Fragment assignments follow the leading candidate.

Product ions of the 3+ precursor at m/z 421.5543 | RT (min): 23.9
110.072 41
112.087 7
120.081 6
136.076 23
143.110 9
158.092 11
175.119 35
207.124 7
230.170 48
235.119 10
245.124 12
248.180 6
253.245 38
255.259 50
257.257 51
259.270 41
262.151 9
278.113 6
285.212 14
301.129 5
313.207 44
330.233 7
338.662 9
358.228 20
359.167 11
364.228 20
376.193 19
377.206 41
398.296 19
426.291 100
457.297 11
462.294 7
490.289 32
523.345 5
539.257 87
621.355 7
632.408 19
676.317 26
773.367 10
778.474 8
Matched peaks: 175.119 [y1+ +R], 262.151 [y2+ +S], 376.193 [y3+ +N], 539.257 [y4+ +Y], 676.317 [y5+ +H], 338.662 [y5++], 773.367 [y6+ +P], 377.206 [b1+ +(tmt)-M(ox)], 490.289 [b2+ +L], 158.092 [y1-NH3+], 245.124 [y2-NH3+], 359.167 [y3-NH3+], 426.291 [b2-CH4SO+], 523.345 [b3-CH4SO+], 462.294 [a2+], 110.072 [imm. H], 112.087 [imm. R-NH3], 136.076 [imm. Y], 230.170 [whole tag]
Peptide call: (tmt)-M(ox)LPHYNSR
Assignment confidence: firm
Elemental formula: C52[13C]4H88N15[15N]O15S
Calculated mass: 1261.6440 Da
Error: -2.3 ppm
Matched intensity: 57%
Bond coverage: 7 of 7
Neutral mass: 1261.641 Da
Cleavage: one end was not made by the enzyme
Order not fixed by the main ion series: none

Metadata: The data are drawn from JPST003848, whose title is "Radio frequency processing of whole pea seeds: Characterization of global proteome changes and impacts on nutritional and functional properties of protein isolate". Sample origin: Lathyrus oleraceus subsp. oleraceus. Sample conditions: material: seed protein isolate. Protein digestion was performed with trypsin. The mass spectrometer was Q Exactive.